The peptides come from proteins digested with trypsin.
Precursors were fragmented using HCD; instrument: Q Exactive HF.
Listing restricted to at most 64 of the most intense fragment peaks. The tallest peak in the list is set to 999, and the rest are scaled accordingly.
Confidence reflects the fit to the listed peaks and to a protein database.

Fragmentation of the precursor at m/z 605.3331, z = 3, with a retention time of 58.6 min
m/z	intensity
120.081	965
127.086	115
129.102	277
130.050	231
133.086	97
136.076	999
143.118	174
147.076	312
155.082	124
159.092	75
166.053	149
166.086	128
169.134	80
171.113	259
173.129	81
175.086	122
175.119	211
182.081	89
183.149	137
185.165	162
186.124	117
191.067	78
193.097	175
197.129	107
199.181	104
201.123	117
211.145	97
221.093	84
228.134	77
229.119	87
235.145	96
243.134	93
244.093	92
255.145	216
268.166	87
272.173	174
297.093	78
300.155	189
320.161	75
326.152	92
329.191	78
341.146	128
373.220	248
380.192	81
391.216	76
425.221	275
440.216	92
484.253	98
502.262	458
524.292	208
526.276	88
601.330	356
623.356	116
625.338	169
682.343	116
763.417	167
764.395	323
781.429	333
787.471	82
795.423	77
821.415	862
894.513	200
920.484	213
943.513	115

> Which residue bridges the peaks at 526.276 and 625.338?
The observed gap, 99.062, agrees with the residue mass of valine (V), 99.068.

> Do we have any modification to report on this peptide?
No.

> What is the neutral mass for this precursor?
1812.977 Da = 3 × (m/z − 1.00728).

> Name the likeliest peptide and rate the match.
TPPMVVVGIVGYVETPR (prob. 99%)

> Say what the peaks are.
136.08 is imm(Y), 821.42 is y7, 502.26 is y4, 601.33 is y5, 781.43 is b8, 764.40 is y6, 425.22 is int PPMV, 171.11 is a2, 373.22 is y3, 255.15 is y2-NH3, 920.48 is y8, 175.12 is y1, 524.29 is int PPMVV, 894.51 is b9, 193.10 is int GY-CO, 272.17 is y2, 625.34 is b6, 763.42 is b8-H2O, 201.12 is int VE-CO, 623.36 is int PPMVVV, 484.25 is y4-H2O, 326.15 is int PPM, 526.28 is b5, 268.17 is a3, 229.12 is int VE, 221.09 is int GY, 320.16 is int VGY

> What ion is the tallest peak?
What appears at m/z 136.076 is imm(Y), namely the immonium ion of tyrosine.

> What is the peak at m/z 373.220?
m/z 373.220 is due to y3, that is, the last 3 residues (TPR), charge 1+.

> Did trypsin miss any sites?
No.